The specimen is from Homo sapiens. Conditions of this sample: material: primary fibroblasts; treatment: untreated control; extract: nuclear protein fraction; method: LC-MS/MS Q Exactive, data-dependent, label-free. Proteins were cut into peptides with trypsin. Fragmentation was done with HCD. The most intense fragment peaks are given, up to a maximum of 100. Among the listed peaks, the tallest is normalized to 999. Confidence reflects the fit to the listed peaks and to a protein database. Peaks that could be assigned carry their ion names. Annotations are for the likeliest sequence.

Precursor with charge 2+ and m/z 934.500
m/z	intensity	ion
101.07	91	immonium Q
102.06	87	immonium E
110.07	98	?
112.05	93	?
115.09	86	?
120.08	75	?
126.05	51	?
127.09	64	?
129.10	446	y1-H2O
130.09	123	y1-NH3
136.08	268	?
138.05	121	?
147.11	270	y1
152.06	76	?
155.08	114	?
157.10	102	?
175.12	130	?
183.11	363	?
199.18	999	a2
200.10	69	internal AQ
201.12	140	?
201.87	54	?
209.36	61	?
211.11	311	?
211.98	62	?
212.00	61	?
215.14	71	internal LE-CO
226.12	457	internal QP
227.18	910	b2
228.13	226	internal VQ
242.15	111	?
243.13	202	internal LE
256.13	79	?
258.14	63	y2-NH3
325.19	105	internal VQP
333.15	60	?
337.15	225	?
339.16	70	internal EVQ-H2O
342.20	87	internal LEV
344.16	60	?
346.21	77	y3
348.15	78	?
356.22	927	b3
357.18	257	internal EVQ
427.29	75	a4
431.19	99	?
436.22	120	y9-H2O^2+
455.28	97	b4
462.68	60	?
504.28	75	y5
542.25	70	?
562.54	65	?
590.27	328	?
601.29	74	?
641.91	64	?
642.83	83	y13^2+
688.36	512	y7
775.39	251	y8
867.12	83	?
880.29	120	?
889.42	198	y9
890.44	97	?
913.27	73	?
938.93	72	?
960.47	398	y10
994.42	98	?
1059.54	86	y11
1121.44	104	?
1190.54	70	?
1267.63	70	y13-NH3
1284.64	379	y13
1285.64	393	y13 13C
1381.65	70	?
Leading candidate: LLEVQPQVANSPSSAAQK selected as M+1 [90%]
Modified residues: none
Formula: C80H135N23O28
Calculated mass: 1865.9847 Da
Bonds covered: 12 of 17
Protein match: EH domain-binding protein 1 (EHBP1, Q8NDI1)
Organism: Homo sapiens
Neutral mass: 1866.985 Da (M+1 peak)